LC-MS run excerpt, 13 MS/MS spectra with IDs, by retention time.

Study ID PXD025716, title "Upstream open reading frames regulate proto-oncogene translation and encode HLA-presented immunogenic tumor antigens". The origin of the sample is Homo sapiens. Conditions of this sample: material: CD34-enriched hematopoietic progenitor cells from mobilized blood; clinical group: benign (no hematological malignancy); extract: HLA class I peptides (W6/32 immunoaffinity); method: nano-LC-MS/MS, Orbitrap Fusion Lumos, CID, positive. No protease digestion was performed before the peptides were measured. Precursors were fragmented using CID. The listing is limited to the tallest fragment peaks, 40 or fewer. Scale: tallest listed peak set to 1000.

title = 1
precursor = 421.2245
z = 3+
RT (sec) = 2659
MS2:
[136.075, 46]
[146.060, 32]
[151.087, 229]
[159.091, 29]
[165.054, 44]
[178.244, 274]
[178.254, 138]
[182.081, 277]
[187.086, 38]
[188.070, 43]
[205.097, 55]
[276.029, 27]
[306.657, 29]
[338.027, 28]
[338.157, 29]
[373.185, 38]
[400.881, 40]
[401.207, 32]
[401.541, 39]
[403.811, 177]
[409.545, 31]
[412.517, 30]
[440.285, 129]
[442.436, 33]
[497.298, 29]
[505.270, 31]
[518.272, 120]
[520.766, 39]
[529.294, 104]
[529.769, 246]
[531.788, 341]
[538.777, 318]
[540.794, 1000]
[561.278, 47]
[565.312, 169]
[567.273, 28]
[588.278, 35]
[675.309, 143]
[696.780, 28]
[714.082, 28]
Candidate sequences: {"KTLPFSRSYY": "probable, 90%"}
Formula: C60H88N14O16 | Precursor mass error: +1.1 ppm | Bond coverage: 4 of 9 | Order not fixed by the main ion series: K1-P4, R7-Y9
Interpreted peaks: y1+ +Y 182.08, y4+ +RSY 588.28, y5+ +S 675.31, y5++ 338.16, b4+ 440.29, b9++ 540.79, b9-H2O++ 531.79, immonium Y 136.08

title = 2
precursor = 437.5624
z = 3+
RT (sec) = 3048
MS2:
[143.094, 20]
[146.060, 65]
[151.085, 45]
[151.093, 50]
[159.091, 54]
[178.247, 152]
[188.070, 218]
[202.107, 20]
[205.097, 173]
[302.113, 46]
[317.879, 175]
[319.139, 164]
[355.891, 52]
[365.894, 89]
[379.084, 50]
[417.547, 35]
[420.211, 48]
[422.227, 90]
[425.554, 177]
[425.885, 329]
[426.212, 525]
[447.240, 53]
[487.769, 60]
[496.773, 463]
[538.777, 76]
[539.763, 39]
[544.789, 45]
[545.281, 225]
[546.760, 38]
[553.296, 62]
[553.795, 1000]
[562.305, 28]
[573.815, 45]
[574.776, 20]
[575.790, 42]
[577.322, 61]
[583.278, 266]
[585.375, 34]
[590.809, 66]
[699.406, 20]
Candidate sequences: {"KSFSKSDLVNW": "probable, 90%"}
Formula: C60H91N15O18 | Precursor mass error: -1.0 ppm | Bond coverage: 3 of 10 | Order not fixed by the main ion series: K1-L8
Interpreted peaks: y1+ +W 205.10, y2+ +N 319.14, b8++ 447.24, b9++ +V 496.77, b10++ +N 553.80, y2-NH3+ 302.11, y9-NH3++ 539.76, y10-NH3++ 583.28, b9-H2O++ 487.77, b10-H2O++ 544.79, b10-NH3++ 545.28, immonium W 159.09

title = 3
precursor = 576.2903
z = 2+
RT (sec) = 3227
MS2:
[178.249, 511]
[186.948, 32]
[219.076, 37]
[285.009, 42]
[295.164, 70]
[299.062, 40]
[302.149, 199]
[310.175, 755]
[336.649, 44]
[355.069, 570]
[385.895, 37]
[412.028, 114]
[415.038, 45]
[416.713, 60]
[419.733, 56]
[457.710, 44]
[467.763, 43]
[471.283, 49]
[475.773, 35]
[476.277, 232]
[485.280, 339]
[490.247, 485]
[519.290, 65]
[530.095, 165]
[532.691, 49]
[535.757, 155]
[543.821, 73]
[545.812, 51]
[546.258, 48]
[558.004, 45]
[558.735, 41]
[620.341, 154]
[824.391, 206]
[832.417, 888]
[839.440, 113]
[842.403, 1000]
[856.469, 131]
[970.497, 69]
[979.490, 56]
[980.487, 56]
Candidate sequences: {"ATFPDPNVKY": "confident, 99%"}
Formula: C54H78N12O16 | Precursor mass error: +0.1 ppm | Bond coverage: 5 of 9 | Order not fixed by the main ion series: A1-T2, P4-D5, P6-V8
Interpreted peaks: y2+ +KY 310.18, y5+ +PNV 620.34, y7+ +PD 832.42, y7++ 416.71, y8+ +F 979.49, y8++ 490.25, b8+ 842.40, b9+ +K 970.50, b3-H2O+ 302.15, b8-H2O+ 824.39, y8+ M+1 980.49

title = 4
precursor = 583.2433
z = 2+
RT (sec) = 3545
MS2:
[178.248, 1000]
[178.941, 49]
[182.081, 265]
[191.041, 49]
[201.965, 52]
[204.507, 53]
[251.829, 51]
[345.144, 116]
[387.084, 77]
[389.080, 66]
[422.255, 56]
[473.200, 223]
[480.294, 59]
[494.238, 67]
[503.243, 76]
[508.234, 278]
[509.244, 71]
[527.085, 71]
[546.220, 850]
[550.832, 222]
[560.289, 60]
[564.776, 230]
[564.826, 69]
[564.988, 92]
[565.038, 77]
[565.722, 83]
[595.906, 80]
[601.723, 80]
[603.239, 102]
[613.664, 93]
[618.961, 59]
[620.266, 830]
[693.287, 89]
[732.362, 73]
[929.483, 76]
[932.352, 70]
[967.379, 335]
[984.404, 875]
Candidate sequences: {"VSDGNFSNYY": "probable, 90%"}
Formula: C52H68N12O19 | Precursor mass error: -0.3 ppm | Bond coverage: 4 of 9 | Order not fixed by the main ion series: V1-N5, S7-N8
Interpreted peaks: y1+ +Y 182.08, y2+ +Y 345.14, y4+ +SN 546.22, y5+ +F 693.29, b5+ 473.20, b6+ +F 620.27, b9+ +SNY 984.40, b6-NH3+ 603.24, b9-NH3+ 967.38

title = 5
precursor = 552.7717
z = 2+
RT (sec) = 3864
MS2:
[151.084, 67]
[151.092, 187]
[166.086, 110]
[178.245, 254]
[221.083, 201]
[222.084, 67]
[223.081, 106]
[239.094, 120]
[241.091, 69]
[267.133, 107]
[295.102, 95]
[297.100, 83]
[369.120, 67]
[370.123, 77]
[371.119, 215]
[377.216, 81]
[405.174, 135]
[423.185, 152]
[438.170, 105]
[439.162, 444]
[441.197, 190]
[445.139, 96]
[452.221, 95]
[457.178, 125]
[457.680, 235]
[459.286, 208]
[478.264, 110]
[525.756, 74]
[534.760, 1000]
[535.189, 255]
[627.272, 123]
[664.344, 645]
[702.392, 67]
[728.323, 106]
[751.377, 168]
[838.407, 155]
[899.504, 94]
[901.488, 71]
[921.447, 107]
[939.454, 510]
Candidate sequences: {"KTFTWSSTF": "confident, 99%"}
Formula: C53H73N11O15 | Precursor mass error: +0.1 ppm | Bond coverage: 6 of 8 | Order not fixed by the main ion series: K1-F3
Interpreted peaks: y1+ +F 166.09, y2+ +T 267.13, y4+ +SS 441.20, y5+ +W 627.27, y6+ +T 728.32, b3+ +KTF 377.22, b4+ +T 478.26, b5+ +W 664.34, b6+ +S 751.38, b7+ +S 838.41, b8+ +T 939.45, y4-H2O+ 423.19, b8-H2O+ 921.45

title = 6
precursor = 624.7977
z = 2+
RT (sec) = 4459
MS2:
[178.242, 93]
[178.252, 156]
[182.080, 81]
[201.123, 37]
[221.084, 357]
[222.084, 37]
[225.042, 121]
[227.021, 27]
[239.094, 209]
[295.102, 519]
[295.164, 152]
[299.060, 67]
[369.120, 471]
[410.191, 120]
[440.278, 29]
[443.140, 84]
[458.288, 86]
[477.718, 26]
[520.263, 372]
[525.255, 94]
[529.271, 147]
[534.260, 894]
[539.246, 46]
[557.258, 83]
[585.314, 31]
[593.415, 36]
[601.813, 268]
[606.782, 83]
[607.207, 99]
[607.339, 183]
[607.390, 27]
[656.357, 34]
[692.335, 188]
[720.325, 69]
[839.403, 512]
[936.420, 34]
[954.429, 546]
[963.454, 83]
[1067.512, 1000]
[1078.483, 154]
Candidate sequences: {"GIDSRYFDLY": "confident, 99%"}
Formula: C58H81N13O18 | Precursor mass error: -1.1 ppm | Bond coverage: 7 of 9 | Order not fixed by the main ion series: G1-I2, S4-R5
Interpreted peaks: y1+ +Y 182.08, y2+ +L 295.16, y3+ +D 410.19, y4+ +F 557.26, y5+ +Y 720.33, y7+ +SR 963.45, y8+ +D 1078.48, b5+ 529.27, b6+ +Y 692.34, b7+ +F 839.40, b8+ +D 954.43, b8++ 477.72, b9+ +L 1067.51, b9++ 534.26, y4-H2O+ 539.25, b8-H2O+ 936.42, b9-H2O++ 525.26

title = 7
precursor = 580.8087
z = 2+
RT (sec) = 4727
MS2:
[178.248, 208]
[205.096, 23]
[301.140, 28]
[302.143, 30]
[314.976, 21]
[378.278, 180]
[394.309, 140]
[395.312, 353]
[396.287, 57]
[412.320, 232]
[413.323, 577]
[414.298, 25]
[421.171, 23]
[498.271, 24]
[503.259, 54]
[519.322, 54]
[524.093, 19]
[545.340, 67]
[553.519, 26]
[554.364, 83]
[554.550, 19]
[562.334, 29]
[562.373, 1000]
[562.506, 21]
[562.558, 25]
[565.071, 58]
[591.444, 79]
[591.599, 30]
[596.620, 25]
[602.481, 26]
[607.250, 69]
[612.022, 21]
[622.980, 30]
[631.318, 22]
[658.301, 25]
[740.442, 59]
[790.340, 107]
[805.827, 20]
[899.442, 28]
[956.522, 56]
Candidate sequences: {"GAAKLLWSEW": "probable, 90%"}
Formula: C56H81N13O14 | Precursor mass error: +0.2 ppm | Bond coverage: 3 of 9 | Order not fixed by the main ion series: G1-L6, S8-E9
Interpreted peaks: y1+ +W 205.10, y3+ +SE 421.17, y4+ +W 607.25, b6+ 554.36, b7+ +W 740.44, b9+ +SE 956.52
Probable co-eluting peptide: ASLEEQLQGW, charge 2, m/z 580.78; its peaks: y4+ 503.26, y5+ 631.32, b6+ 658.30, b8+ 899.44

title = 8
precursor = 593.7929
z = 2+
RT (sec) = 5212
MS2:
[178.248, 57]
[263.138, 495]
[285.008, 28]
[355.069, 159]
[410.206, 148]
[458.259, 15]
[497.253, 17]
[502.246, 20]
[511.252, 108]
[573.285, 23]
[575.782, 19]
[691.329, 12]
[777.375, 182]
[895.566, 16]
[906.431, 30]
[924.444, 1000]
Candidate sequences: {"KTLDDGFFPF": "confident, 99%"}
Formula: C58H79N11O16 | Precursor mass error: +0.5 ppm | Bond coverage: 5 of 9 | Order not fixed by the main ion series: K1-D4, G6-F7
Interpreted peaks: y2+ +PF 263.14, y3+ +F 410.21, b4+ 458.26, b5+ +D 573.29, b7+ +GF 777.38, b8+ +F 924.44, b9++ +P 511.25, b8-H2O+ 906.43, b9-H2O++ 502.25

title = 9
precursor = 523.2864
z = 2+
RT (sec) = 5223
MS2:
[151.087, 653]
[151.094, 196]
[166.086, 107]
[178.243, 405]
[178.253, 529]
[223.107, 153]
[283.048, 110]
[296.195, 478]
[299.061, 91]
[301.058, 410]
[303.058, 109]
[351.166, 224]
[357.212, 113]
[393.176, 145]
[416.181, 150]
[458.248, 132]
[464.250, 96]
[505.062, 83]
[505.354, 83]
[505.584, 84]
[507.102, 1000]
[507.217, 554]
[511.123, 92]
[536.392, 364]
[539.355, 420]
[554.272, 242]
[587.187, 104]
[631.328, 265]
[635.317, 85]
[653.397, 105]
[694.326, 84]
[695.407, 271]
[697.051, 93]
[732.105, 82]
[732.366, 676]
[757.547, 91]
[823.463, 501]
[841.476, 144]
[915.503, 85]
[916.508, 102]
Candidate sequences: {"ISLPNGLQGF": "confident, 99%"}
Formula: C48H76N12O14 | Precursor mass error: -2.1 ppm | Bond coverage: 6 of 9 | Order not fixed by the main ion series: I1-L3, N5-G6
Interpreted peaks: y1+ +F 166.09, y2+ +G 223.11, y3+ +Q 351.17, y4+ +L 464.25, y6+ +NG 635.32, y7+ +P 732.37, b7+ 695.41, b8+ +Q 823.46, b3-H2O+ 296.20

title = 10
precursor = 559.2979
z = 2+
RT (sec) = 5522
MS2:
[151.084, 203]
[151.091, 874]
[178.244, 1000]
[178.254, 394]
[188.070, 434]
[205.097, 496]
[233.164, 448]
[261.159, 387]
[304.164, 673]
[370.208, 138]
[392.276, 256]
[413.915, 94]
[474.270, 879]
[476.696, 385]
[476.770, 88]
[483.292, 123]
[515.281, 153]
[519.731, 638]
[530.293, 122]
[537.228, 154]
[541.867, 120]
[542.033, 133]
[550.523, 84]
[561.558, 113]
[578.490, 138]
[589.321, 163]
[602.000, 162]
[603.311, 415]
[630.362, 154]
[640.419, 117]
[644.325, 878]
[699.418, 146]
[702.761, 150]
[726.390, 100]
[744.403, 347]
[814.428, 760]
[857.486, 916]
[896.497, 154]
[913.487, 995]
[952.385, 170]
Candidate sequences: {"TSVNLEGIVW": "probable, 90%"}
Formula: C51H80N12O16 | Precursor mass error: -0.2 ppm | Bond coverage: 4 of 9 | Order not fixed by the main ion series: T1-L5, G7-I8
Interpreted peaks: y1+ +W 205.10, y2+ +V 304.16, y4+ +GI 474.27, y5+ +E 603.31, b5+ 515.28, b6+ +E 644.33, b8+ +GI 814.43, b9+ +V 913.49
Probable co-eluting peptide: FLINFIHTL, charge 2, m/z 559.32; its peaks: b2+ 261.16, y3+ 370.21, y4+ 483.29, y5+ 630.36, y6+ 744.40, y7+ 857.49

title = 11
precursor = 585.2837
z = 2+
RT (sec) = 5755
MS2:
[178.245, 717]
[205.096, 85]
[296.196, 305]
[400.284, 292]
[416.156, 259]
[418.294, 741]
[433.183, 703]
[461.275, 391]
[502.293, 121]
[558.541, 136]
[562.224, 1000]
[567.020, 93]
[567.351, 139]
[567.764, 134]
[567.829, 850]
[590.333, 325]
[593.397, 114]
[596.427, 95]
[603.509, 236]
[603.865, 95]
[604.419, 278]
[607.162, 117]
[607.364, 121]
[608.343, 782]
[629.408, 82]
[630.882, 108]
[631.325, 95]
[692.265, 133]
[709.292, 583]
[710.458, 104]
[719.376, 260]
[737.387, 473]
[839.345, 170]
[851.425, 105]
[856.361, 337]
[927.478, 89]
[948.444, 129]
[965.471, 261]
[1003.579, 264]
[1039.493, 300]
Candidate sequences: {"VTIFFENNW": "confident, 99%"}
Formula: C57H76N12O15 | Precursor mass error: -2.1 ppm | Bond coverage: 6 of 8 | Order not fixed by the main ion series: V1-I3
Interpreted peaks: y1+ +W 205.10, y3+ +NN 433.18, y4+ +E 562.22, y5+ +F 709.29, y6+ +F 856.36, b4+ 461.28, b5+ +F 608.34, b6+ +E 737.39, b7+ +N 851.43, b8+ +N 965.47, y3-NH3+ 416.16, y5-NH3+ 692.27, b3-H2O+ 296.20, b5-H2O+ 590.33, b6-H2O+ 719.38, b8-NH3+ 948.44

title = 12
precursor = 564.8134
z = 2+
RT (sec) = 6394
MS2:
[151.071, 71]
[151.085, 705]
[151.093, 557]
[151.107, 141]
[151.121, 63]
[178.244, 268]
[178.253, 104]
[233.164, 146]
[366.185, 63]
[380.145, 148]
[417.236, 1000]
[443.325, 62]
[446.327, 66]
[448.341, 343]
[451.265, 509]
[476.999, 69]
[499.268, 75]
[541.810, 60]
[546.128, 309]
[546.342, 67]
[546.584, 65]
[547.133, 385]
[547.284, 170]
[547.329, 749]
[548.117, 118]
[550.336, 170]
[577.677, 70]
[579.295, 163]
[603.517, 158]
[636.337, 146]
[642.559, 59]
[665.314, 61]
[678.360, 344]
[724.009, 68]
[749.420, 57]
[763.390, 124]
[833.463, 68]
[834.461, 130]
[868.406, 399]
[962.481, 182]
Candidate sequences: {"(pyro)-QALPWVRYI": "confident, 98%"}
Formula: C56H81N13O12 | Precursor mass error: -0.5 ppm | Bond coverage: 5 of 8 | Order not fixed by the main ion series: Q1-L3, P4-W5
Interpreted peaks: y3+ +RYI 451.27, y4+ +V 550.34, y6+ +PW 833.46, y6++ 417.24, b5+ 579.30, b6+ +V 678.36, b7+ +R 834.46, b8++ +Y 499.27

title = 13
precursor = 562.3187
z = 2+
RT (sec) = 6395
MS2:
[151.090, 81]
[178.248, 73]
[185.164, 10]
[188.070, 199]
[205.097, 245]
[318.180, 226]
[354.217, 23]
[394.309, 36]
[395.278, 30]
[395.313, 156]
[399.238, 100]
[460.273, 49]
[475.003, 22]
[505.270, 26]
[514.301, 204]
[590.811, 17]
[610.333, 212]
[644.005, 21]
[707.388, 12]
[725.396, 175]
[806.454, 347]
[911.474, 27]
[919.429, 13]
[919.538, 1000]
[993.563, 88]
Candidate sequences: {"VIWPNPVIW": "confident, 99%"}
Formula: C58H82N12O11 | Precursor mass error: +0.2 ppm | Bond coverage: 6 of 8 | Order not fixed by the main ion series: V1-I2, P4-N5
Interpreted peaks: y1+ +W 205.10, y2+ +I 318.18, y4+ +PV 514.30, y6+ +PN 725.40, y7+ +W 911.47, b3+ +VIW 399.24, b5+ +PN 610.33, b6+ +P 707.39, b7+ +V 806.45, b8+ +I 919.54, a2+ 185.16